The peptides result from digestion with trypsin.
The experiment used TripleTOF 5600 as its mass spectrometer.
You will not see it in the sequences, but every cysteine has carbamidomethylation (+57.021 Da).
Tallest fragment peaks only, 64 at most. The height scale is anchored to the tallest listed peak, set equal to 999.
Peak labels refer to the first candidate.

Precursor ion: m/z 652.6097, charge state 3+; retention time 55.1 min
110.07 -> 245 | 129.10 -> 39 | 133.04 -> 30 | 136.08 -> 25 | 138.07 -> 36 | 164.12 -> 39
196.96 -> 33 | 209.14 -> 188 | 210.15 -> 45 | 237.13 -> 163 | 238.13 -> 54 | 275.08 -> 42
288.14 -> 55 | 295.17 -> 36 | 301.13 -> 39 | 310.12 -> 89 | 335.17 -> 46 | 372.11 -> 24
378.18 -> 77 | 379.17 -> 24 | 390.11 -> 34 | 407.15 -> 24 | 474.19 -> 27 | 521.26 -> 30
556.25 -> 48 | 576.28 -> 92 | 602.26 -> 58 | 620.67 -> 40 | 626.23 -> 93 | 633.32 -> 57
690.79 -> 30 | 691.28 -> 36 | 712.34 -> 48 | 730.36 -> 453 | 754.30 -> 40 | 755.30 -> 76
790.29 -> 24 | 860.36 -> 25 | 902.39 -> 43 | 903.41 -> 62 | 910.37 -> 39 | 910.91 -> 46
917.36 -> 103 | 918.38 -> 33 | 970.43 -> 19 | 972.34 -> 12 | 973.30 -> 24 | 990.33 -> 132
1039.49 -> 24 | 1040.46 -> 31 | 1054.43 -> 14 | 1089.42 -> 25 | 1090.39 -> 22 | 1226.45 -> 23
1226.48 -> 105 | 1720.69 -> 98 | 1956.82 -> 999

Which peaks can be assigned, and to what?
378.18 = y3 +CAK, 576.28 = y5 +PT, 730.36 = y7 +PG, 902.39 = y9 +GD, 237.13 = b2 +HV, 626.23 = b5 +CND, 754.30 = b6 +Q, 917.36 = b7 +Y, 1054.43 = b8 +H, 1226.45 = b10 +GD, 129.10 = y1-H2O, 712.34 = y7-H2O, 1720.69 = b15-H2O, 209.14 = a2, 310.12 = int(HGD), 390.11 = int(CND), 110.07 = imm(H), 133.04 = imm(C(cam)), 136.08 = imm(Y)

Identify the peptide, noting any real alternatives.
HVCNDQYHGDPGPTCAK, 99%

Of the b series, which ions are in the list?
b2, b5, b6, b7, b8 and b10.